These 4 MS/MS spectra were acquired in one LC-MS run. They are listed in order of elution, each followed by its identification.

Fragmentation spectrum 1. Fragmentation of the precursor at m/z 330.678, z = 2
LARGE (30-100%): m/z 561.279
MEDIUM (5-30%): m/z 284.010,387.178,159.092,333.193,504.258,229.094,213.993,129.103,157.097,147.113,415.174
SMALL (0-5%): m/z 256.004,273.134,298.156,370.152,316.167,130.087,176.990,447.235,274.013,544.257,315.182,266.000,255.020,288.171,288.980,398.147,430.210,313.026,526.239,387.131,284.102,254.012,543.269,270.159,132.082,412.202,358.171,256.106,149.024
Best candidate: VGGNWK, 99%
Mods: none | Theoretical neutral mass: 659.3391 Da | Bonds covered: 5 of 5
Fragment annotation:
* 561.279 = y5
* 159.092 = immonium W
* 333.193 = y2
* 504.258 = y4
* 229.094 = GGN internal
* 129.103 = a2
* 157.097 = b2
* 147.113 = y1
* 415.174 = GGNW internal
* 316.167 = y2-NH3
* 130.087 = y1-NH3
* 447.235 = y3
* 544.257 = y5-NH3
* 315.182 = y2-H2O
* 430.210 = y3-NH3

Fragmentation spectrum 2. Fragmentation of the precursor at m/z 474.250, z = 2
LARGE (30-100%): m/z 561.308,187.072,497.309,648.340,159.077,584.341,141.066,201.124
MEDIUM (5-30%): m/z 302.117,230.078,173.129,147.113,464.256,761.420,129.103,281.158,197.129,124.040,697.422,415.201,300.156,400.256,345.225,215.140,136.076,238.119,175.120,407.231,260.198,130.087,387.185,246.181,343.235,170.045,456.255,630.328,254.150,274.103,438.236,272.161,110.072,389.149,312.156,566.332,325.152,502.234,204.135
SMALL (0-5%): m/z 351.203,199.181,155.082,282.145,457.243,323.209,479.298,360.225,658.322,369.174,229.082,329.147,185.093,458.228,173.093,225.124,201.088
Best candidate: GEISPGM[+15.9949]IK, 99%
Mods: oxidation on M7 | Theoretical neutral mass: 946.4794 Da | Bonds covered: 7 of 8
Fragment annotation:
* 561.308 = y5
* 187.072 = b2
* 497.309 = y5-CH4SO
* 648.340 = y6
* 159.077 = a2
* 584.341 = y6-CH4SO
* 201.124 = IS internal
* 302.117 = PGM[+15.9949] internal
* 173.129 = IS-CO internal
* 147.113 = y1
* 464.256 = y4
* 761.420 = y7
* 129.103 = y1-H2O
* 281.158 = y5(2+)
* 697.422 = y7-CH4SO
* 415.201 = PGM[+15.9949]I internal
* 300.156 = b3
* 400.256 = y4-CH4SO
* 407.231 = y3
* 260.198 = y2
* 130.087 = y1-NH3
* 387.185 = b4
* 343.235 = y3-CH4SO
* 630.328 = y6-H2O
* 272.161 = a3
* 389.149 = SPGM[+15.9949] internal
* 155.082 = PG internal
* 282.145 = b3-H2O
* 369.174 = b4-H2O
* 185.093 = SP internal

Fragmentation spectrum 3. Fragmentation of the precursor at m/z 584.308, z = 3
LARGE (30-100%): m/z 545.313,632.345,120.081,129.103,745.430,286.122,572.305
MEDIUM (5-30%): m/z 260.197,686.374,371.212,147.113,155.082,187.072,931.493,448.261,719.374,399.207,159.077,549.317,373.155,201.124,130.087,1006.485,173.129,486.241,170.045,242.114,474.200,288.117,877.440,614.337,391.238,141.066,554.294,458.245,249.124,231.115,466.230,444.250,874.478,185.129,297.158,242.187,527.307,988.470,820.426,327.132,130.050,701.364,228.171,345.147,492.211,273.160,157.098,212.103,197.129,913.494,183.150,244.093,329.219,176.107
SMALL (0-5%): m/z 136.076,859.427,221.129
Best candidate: KVTN[+0.9840]GAFTGEISPGMIK, 99%
Mods: deamidation on N4 | Theoretical neutral mass: 1749.8971 Da | Bonds covered: 14 of 16
Fragment annotation:
* 545.313 = y5
* 632.345 = y6
* 120.081 = immonium F
* 129.103 = y1-H2O
* 745.430 = y7
* 286.122 = PGM internal
* 572.305 = b6
* 260.197 = y2
* 147.113 = y1
* 155.082 = PG internal
* 187.072 = GE internal
* 931.493 = y9
* 448.261 = y4
* 719.374 = b7
* 399.207 = PGMI internal
* 159.077 = TG internal
* 373.155 = SPGM internal
* 201.124 = VT internal
* 130.087 = y1-NH3
* 1006.485 = b10
* 173.129 = VT-CO internal
* 242.114 = SPG internal
* 877.440 = b9
* 614.337 = y6-H2O
* 391.238 = y3
* 141.066 = TG-H2O internal
* 554.294 = b6-H2O
* 249.124 = FT internal
* 231.115 = FT-H2O internal
* 444.250 = b4
* 874.478 = y8
* 242.187 = y2-H2O
* 988.470 = b10-H2O
* 820.426 = b8
* 701.364 = b7-H2O
* 228.171 = b2
* 273.160 = y5(2+)
* 244.093 = N[+0.9840]GA internal
* 329.219 = b3
* 859.427 = b9-H2O
* 221.129 = FT-CO internal

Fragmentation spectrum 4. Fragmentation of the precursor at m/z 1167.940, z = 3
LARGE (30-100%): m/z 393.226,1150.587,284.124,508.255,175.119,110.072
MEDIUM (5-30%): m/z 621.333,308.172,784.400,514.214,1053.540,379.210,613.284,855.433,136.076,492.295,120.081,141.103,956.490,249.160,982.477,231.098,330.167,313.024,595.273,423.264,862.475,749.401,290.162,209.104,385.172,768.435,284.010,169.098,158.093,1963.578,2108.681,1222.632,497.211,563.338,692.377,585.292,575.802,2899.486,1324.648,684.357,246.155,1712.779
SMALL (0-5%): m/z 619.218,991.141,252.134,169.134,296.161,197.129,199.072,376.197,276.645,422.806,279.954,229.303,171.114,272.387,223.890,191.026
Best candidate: [+42.0106]-SLGELIGTLNAAKVPADTEVVC[+57.0215]APPTAYIDFAR, 90%
Mods: acetylation on the N-terminus and carbamidomethylation on C22 | Theoretical neutral mass: 3500.7861 Da | Bonds covered: 10 of 32
Fragment annotation:
* 393.226 = y3
* 1150.587 = y10
* 284.124 = PAD internal
* 508.255 = y4
* 175.119 = y1
* 621.333 = y5
* 784.400 = y6
* 514.214 = PADTE internal
* 1053.540 = y9
* 613.284 = PADTEV internal
* 855.433 = y7
* 136.076 = immonium Y
* 120.081 = immonium F
* 141.103 = PA-CO internal
* 956.490 = y8
* 231.098 = TE internal
* 330.167 = TEV internal
* 385.172 = PADT internal
* 169.098 = PA internal
* 158.093 = y1-NH3
* 1222.632 = y23-H2O(2+)
* 575.802 = y10(2+)
* 246.155 = y2
* 169.134 = VP-CO internal
* 296.161 = PPT internal
* 197.129 = VP internal
* 376.197 = y3-NH3
* 171.114 = LG internal

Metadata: Species of origin: Homo sapiens. Fragmentation technique: HCD.